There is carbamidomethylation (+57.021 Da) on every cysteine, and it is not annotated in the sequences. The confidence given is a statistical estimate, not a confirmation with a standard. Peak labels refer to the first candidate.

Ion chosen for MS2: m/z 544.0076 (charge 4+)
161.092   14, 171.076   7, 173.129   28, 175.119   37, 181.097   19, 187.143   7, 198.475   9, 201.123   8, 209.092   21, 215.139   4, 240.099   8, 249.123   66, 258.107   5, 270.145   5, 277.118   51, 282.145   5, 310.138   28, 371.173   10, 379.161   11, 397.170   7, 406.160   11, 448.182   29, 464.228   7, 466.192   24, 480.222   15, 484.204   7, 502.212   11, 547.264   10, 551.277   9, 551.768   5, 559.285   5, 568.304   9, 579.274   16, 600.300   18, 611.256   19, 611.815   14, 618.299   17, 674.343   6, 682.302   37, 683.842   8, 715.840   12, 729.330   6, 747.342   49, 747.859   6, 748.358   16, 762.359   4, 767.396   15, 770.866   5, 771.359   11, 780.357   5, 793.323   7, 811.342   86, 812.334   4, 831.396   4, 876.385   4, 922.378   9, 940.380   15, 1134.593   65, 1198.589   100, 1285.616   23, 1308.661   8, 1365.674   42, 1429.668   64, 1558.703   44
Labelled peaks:
1198.589: y9
1134.593: y9-CH4SO
1429.668: y12
1558.703: y13
1365.674: y12-CH4SO
175.119: y1
310.138: b3-H2O
1285.616: y10
209.092: b2-H2O
767.396: y6-CH4SO
771.359: y13-NH3^2+
502.212: b5
551.277: y8^2+
397.170: b4-H2O
484.204: b5-H2O
770.866: y13-H2O^2+
831.396: y6
Peptide call: EPTSSIEGSSPNRPQM[Oxidation]FHR [0.90]
Chemical formula: C90H141N29O32S; Share of listed intensity explained: 40%; Backbone bonds with an ion: 8 of 18; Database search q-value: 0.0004; Neutral mass: 2172.001 Da; Stretches of unproven order: E1-S5, G8-S9, N12-R13, P14-H18

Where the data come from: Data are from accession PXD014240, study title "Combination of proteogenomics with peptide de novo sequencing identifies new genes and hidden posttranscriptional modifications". Sample species: Sordaria macrospora. Sample conditions: strain: R19027 (wild type); genotype: wild type; genome: PRJNA391581; material: mycelium; time: 7 days; medium: BMM liquid medium; method: trypsin digestion, pH 8. Protein cleavage by trypsin.